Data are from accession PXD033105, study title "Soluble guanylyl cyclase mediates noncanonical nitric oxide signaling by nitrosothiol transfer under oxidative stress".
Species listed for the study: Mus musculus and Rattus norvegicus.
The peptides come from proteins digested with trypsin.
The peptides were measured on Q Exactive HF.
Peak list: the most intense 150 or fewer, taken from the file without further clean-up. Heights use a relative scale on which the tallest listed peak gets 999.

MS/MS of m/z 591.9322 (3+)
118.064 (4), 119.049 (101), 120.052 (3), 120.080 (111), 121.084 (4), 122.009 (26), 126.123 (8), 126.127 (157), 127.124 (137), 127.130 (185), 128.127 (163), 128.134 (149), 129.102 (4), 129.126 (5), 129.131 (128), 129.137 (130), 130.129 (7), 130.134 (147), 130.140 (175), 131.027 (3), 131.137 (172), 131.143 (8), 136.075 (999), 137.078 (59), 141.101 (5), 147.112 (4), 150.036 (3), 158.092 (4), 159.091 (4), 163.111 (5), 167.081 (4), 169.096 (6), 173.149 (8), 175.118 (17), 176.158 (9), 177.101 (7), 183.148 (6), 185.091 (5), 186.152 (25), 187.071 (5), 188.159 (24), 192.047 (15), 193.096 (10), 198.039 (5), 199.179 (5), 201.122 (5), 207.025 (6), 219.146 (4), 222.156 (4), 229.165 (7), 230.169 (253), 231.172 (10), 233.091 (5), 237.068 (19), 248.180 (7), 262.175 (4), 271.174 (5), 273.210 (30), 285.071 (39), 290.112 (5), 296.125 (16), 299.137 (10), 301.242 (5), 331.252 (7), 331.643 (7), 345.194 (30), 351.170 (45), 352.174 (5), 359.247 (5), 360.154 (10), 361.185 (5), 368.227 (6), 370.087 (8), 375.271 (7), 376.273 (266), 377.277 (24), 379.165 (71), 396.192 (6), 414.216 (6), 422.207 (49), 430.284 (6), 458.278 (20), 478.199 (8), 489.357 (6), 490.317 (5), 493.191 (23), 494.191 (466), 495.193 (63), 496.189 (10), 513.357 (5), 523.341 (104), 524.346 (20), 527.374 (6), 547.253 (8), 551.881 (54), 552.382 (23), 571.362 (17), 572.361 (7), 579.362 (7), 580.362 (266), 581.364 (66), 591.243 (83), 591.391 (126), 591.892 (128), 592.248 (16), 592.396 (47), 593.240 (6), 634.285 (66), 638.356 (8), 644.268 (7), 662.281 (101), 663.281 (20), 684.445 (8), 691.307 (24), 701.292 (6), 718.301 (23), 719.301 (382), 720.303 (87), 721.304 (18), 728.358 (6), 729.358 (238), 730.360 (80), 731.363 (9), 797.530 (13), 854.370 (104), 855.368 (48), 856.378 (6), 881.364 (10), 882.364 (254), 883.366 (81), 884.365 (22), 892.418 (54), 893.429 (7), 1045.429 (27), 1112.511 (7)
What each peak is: 376.27 [y1] | 523.34 [y2] | 262.18 [y2++] | 580.36 [y3] | 729.36 [y4] | 892.42 [y5] | 1112.51 [y7] | 379.17 [b1] | 494.19 [b2] | 662.28 [b4] | 719.30 [b5] | 882.36 [b6] | 1045.43 [b7] | 359.25 [y1-NH3] | 644.27 [b4-H2O] | 701.29 [b5-H2O] | 351.17 [a1] | 634.29 [a4] | 691.31 [a5] | 854.37 [a6] | 141.10 [PA-CO internal] | 169.10 [PA internal] | 207.03 [C(mmts)G internal] | 370.09 [YC(mmts)G internal] | 120.08 [immonium F] | 136.08 [immonium Y] | 230.17 [cleaved tag] | 126.12 [reporter ion] | 126.13 [reporter ion] | 127.12 [reporter ion] | 127.13 [reporter ion] | 128.13 [reporter ion] | 128.13 [reporter ion] | 129.13 [reporter ion] | 129.13 [reporter ion] | 129.14 [reporter ion] | 130.13 [reporter ion] | 130.13 [reporter ion] | 130.14 [reporter ion] | 131.14 [reporter ion] | 131.14 [reporter ion] | 121.08 [immonium F iso1] | 137.08 [immonium Y iso1] | 231.17 [cleaved tag iso1] | 352.17 [a1 iso1] | 377.28 [y1 iso1] | 495.19 [b2 iso1] | 524.35 [y2 iso1] | 581.36 [y3 iso1] | 663.28 [b4 iso1] | 720.30 [b5 iso1] | 721.30 [b5 iso2] | 730.36 [y4 iso1] | 731.36 [y4 iso2] | 855.37 [a6 iso1] | 856.38 [a6 iso2] | 883.37 [b6 iso1] | 884.37 [b6 iso2] | 893.43 [y5 iso1]
Proposed peptide: (tmt)-C(mmts)DPAGYYC(mmts)GFK(tmt) (99%)
Molecular formula: C73[13C]8H118N14[15N]2O20S4 | Calculated monoisotopic mass: 1772.7800 Da | Share of listed intensity explained: 83% | Bonds covered: 9 of 10 | Measured neutral mass: 1772.775 Da | Stretches of unproven order: P3-A4